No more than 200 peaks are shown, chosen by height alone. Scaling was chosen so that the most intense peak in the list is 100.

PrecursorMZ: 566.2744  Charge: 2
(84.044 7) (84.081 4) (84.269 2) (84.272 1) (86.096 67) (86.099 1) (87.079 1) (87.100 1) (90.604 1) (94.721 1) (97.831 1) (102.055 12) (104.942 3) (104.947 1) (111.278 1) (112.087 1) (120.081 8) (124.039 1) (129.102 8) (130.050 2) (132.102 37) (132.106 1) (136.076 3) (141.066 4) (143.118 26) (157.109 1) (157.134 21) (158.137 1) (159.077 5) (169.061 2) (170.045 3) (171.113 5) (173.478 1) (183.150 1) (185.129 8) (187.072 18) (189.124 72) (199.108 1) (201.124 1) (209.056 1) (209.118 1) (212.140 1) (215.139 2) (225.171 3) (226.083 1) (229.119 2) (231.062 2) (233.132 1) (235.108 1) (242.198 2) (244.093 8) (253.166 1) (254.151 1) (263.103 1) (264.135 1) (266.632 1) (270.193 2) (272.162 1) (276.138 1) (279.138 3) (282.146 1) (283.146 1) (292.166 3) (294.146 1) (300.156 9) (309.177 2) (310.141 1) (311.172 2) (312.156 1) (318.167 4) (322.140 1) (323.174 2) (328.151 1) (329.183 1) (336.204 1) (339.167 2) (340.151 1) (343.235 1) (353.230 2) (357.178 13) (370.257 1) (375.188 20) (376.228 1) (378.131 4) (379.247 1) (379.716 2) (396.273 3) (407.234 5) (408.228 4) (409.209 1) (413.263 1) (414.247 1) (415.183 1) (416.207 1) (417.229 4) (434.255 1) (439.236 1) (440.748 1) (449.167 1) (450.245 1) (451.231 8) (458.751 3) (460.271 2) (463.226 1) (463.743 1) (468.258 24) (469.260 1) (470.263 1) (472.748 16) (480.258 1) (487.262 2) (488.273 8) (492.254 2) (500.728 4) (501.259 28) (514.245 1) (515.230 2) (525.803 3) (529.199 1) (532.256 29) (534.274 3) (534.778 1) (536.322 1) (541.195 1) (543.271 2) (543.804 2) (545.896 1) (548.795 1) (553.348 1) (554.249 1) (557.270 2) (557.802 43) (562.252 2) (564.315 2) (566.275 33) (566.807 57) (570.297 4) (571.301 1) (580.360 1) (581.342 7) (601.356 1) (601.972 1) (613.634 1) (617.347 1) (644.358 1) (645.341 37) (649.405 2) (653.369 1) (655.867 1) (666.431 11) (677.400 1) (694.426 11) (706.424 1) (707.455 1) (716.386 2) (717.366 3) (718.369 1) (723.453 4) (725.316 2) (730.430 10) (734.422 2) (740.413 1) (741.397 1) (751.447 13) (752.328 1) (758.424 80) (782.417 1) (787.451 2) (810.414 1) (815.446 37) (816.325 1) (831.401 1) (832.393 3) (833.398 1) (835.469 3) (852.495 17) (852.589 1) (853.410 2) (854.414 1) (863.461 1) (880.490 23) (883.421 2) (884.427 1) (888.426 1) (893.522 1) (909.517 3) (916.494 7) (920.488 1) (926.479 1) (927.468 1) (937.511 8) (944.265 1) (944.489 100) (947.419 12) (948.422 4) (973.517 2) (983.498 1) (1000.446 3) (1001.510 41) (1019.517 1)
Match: ALDDFYKM(ox)L
Confidence: high, 99%
Explained intensity: 21%; Backbone bonds with an ion: 7 of 8; Source protein: Protein pelota homolog (PELO, Q9BRX2); Species: Homo sapiens
Ions assigned: 84.08 [immonium K-NH3]; 86.10 [immonium L/I]; 87.10 [immonium L/I+i]; 120.08 [immonium F]; 132.10 [y1]; 136.08 [immonium Y]; 157.13 [a2]; 158.14 [a2+i]; 185.13 [b2]; 215.14 [y2-CH4SO]; 272.16 [a3]; 279.14 [y2]; 282.15 [b3-H2O]; 300.16 [b3]; 343.24 [y3-CH4SO]; 407.23 [y3]; 415.18 [b4]; 500.73 [b8²⁺]; 534.27 [precursor-CH4SO²⁺]; 534.78 [precursor-CH4SO²⁺+i]; 557.27 [precursor-H2O²⁺]; 562.25 [b5]; 566.28 [precursor²⁺]; 570.30 [y4]; 571.30 [y4+i]; 653.37 [y5-CH4SO]; 717.37 [y5]; 718.37 [y5+i]; 725.32 [b6]; 832.39 [y6]; 833.40 [y6+i]; 853.41 [b7]; 854.41 [b7+i]; 883.42 [y7-CH4SO]; 884.43 [y7-CH4SO+i]; 947.42 [y7]; 948.42 [y7+i]; 1000.45 [b8]
Likely interfering peptide: RLM(ox)DLLGEGL, charge 2, m/z 566.81; its peaks: 189.12 [y2]; 270.19 [b2]; 318.17 [y3]; 375.19 [y4]; 417.23 [b3]; 488.27 [y5]; 532.26 [b4]; 601.36 [y6]; 645.34 [b5]; 716.39 [y7]; 758.42 [b6]; 815.45 [b7]; 944.49 [b8]; 1001.51 [b9]

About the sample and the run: Organism(s): Homo sapiens. Sample details: run type: fraction series; strain: SK-N-MC expressing HLA-A*02:01; material: cells; health: Ewing sarcoma; treatment: interferon gamma; dose: 100 IU/mL; time: 24 h; extract: HLA class I peptides (bb7.2 immunoprecipitation); fraction: 4. Enzyme: none (no digestion step). Fragmentation: HCD; instrument: Orbitrap Fusion.